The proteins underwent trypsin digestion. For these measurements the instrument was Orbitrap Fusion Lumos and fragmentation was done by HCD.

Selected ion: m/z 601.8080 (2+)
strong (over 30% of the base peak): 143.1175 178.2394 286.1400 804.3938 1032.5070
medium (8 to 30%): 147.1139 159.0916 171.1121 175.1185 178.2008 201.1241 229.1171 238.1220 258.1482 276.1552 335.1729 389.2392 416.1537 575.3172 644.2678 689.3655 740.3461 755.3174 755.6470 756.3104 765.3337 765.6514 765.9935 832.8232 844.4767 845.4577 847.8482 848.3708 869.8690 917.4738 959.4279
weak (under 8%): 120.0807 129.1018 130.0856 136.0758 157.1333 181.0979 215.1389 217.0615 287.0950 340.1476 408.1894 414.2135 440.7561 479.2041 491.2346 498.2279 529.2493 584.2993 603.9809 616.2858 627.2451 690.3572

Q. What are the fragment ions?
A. 147.1139 y1 +K; 276.1552 y2 +E; 389.2392 y3 +I; 575.3172 y4 +W; 689.3655 y5 +N; 804.3938 y6 +D; 917.4738 y7 +L; 1032.5070 y8 +D; 171.1121 b2 +GL; 286.1400 b3 +D; 129.1018 y1-H2O; 130.0856 y1-NH3; 143.1175 a2; 258.1482 a3; 201.1241 int(LD-CO); 229.1171 int(LD); 414.2135 int(NWI); 416.1537 int(DNW); 159.0916 immonium W

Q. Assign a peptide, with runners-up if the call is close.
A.
1. GLDLDNWIEK (99%)